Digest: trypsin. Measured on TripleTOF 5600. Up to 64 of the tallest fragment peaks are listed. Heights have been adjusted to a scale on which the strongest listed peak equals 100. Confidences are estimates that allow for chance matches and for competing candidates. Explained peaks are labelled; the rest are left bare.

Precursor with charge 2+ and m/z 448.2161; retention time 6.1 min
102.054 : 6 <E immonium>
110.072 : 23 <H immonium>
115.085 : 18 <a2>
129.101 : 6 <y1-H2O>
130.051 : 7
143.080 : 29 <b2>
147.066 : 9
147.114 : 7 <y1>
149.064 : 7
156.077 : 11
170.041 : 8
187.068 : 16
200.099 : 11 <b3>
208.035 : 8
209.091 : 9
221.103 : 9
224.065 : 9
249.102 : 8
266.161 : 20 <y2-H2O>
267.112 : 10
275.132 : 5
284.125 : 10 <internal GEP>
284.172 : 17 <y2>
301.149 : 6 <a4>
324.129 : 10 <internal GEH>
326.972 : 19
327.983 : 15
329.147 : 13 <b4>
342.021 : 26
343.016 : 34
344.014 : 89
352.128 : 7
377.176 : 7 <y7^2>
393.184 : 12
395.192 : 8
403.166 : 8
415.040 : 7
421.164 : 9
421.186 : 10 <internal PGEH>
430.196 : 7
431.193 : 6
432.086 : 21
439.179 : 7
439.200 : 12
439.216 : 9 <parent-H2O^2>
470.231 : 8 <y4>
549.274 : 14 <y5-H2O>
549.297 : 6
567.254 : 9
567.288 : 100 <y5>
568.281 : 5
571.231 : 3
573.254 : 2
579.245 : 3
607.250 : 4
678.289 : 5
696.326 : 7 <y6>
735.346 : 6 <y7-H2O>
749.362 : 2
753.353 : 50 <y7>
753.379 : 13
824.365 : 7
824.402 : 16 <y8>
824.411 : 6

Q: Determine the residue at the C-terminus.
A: That is lysine (K).

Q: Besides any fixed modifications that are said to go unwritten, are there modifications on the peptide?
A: No, there is none to report.

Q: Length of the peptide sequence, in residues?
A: 9 amino acid residues.

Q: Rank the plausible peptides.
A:
  AAGEPGEHK | 0.99

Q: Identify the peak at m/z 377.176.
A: Assignment for m/z 377.176: y7^2, i.e. the last 7 residues (GEPGEHK), charge 2+.

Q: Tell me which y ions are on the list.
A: y1, y2, y4, y5, y6, y7 and y8.

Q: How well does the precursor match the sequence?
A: Taking 448.2170 as the calculated m/z, the error equals -2.1 ppm.